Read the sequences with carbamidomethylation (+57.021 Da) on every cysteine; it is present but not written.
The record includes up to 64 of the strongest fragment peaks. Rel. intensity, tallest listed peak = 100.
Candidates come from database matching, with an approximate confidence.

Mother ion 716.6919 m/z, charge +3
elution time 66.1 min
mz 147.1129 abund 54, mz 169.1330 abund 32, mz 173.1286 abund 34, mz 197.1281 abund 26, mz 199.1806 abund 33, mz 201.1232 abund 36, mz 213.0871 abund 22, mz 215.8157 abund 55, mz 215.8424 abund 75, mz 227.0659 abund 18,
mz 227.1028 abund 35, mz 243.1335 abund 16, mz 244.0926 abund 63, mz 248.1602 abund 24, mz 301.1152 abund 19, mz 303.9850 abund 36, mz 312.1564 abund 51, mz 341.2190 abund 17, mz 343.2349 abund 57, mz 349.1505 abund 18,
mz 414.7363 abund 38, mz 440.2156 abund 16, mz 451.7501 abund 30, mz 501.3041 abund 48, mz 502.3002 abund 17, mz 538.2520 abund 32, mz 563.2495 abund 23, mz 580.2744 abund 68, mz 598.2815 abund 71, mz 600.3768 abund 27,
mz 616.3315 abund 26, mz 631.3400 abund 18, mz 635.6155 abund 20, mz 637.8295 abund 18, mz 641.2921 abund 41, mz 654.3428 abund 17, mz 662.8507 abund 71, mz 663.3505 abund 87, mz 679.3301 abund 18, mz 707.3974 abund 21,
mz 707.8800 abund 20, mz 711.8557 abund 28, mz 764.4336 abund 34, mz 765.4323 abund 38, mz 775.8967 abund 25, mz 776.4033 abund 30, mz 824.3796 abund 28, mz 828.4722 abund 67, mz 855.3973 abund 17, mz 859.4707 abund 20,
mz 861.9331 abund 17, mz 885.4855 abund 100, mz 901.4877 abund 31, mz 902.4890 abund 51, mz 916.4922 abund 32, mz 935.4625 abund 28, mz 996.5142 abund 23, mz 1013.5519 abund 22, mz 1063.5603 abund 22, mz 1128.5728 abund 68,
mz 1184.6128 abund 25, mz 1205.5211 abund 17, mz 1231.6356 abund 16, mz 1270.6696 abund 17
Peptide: DQGPTVPEPVDQGPMVSAPVK (99%)
Modifications: none
Elemental formula: C93H150N24O32S
Calculated monoisotopic mass: 2147.0569 Da
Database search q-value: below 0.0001
Source protein: Microtubule associated protein 6 (MAP6, E1B919)
Residues: 806-826
Measured neutral mass: 2147.054 Da
Residues whose order the peaks leave open: D1-Q2, P4-V6, P7-E8, P9-V10, P14-M15, S17-A18, P19-V20
Marked peaks:
ion	m/z
y1	147.1129
y3	343.2349
y5	501.3041
y6	600.3768
y8	828.4722
y8^2	414.7363
y9	885.4855
y10	1013.5519
y11	1128.5728
y13^2	662.8507
y15^2	775.8967
b2	244.0926
b3	301.1152
b6	598.2815
b8	824.3796
y10-NH3	996.5142
y13-NH3^2	654.3428
b2-NH3	227.0659
b6-H2O	580.2744
internal VP-CO	169.1330
internal TV-CO	173.1286
internal VP	197.1281
internal TV	201.1232
internal PE	227.1028
internal PVD	312.1564
internal PVDQ	440.2156
internal PEPVD	538.2520
y13^2 iso1	663.3505
y15^2 iso1	776.4033

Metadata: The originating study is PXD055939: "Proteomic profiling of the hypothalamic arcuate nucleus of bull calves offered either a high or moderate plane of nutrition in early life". The sample is from Bos taurus. Conditions of this sample: material: hypothalamic arcuate nucleus. Digestion protease: trypsin. The instrument was Q Exactive HF, and the fragmentation method was HCD.